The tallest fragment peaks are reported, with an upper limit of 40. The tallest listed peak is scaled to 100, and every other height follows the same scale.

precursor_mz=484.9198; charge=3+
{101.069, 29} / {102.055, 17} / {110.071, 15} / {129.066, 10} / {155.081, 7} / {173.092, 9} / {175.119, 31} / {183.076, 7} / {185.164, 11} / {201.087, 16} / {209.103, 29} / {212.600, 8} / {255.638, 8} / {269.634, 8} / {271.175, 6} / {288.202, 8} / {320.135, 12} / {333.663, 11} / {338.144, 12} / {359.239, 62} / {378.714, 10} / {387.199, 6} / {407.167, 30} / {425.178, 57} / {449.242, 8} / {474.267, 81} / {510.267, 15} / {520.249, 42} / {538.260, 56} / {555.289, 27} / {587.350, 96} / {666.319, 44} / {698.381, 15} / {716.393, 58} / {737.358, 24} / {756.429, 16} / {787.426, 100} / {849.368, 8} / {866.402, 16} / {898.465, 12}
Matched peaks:
- y1 +R, 175.119
- y2 +L, 288.202
- y3 +A, 359.239
- y4 +D, 474.267
- y5 +L, 587.350
- y6 +E, 716.393
- y7 +A, 787.426
- b2 +HA, 209.103
- b3 +E, 338.144
- b4 +S, 425.178
- b5 +L, 538.260
- b5²⁺, 269.634
- b6 +Q, 666.319
- b6²⁺, 333.663
- b7 +A, 737.358
- b8 +E, 866.402
- y2-NH3, 271.175
- y6-H2O, 698.381
- y8-NH3, 898.465
- y8-H2O²⁺, 449.242
- b3-H2O, 320.135
- b4-H2O, 407.167
- b5-H2O, 520.249
- b8-NH3, 849.368
- a5, 510.267
- int AE-CO, 173.092
- int AE-H2O, 183.076
- int AE, 201.087
- imm(E), 102.055
- imm(H), 110.071
Call: HAESLQAELDALR
Reliability: 0.99
Explained intensity: 87%; Bond coverage: 11 of 12; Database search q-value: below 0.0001; Protein's organism: Sordaria macrospora; Precursor neutral mass: 1451.738 Da; Stretches of unproven order: H1-A2

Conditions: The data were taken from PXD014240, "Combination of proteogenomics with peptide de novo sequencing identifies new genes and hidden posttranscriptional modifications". Sample origin: Sordaria macrospora. Conditions of this sample: strain: R19027 (wild type); genotype: wild type; genome: PRJNA391581; material: mycelium; time: 7 days; medium: BMM liquid medium; method: trypsin digestion, pH 8. Digestion of the proteins employed trypsin.